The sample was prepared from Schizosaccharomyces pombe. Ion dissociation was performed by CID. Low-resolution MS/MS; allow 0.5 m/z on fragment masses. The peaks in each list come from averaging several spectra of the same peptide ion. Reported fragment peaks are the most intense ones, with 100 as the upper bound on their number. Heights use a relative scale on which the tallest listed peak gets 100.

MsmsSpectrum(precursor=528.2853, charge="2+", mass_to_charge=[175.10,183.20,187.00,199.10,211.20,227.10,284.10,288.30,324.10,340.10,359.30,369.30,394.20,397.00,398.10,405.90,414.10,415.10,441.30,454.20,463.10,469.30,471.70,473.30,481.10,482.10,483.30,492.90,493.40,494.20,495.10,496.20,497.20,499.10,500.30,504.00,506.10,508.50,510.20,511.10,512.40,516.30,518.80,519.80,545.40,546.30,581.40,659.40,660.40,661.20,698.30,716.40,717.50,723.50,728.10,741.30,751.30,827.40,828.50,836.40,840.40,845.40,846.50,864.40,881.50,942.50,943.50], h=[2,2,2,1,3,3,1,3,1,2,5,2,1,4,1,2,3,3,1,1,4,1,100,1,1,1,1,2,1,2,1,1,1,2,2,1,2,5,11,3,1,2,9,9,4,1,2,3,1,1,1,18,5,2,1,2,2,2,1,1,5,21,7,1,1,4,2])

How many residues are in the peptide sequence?
9 amino acid residues.

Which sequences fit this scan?
LPEGNWALR (high, 99%)

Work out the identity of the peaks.
175.10 (y1+); 288.30 (y2+); 359.30 (y3+); 545.40 (y4+); 659.40 (y5+); 716.40 (y6+); 845.40 (y7+); 942.50 (y8+); 471.70 (y8++); 211.20 (b2+); 340.10 (b3+); 518.80 (precursor-H2O++); 546.30 (y4+ isotope); 660.40 (y5+ isotope); 717.50 (y6+ isotope); 846.50 (y7+ isotope); 943.50 (y8+ isotope)